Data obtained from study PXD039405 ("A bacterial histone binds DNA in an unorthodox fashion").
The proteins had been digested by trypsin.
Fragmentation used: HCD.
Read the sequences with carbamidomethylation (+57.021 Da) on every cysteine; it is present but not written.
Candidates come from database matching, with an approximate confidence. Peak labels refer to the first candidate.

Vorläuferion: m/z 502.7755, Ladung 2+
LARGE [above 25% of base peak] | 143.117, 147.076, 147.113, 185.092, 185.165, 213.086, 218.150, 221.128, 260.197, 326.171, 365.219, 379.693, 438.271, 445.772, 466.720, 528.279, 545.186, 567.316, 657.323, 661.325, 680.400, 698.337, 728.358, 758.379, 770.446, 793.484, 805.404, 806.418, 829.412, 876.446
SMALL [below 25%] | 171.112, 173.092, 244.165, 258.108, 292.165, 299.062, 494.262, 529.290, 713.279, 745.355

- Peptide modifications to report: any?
  No, nothing to report.

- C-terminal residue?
  K, lysine.

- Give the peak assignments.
  y1 (147.11) | y2 (260.20) | y8 (876.45) | b7 (745.36) | prec-NH3^2+ (494.26)

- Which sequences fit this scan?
    KAGIDMELK | confident
Probable co-eluting peptide: SSTAEYFAK [z=2] - y2 (218.15) | y3 (365.22) | y4 (528.28) | y5 (657.32) | y6 (728.36) | y7 (829.41)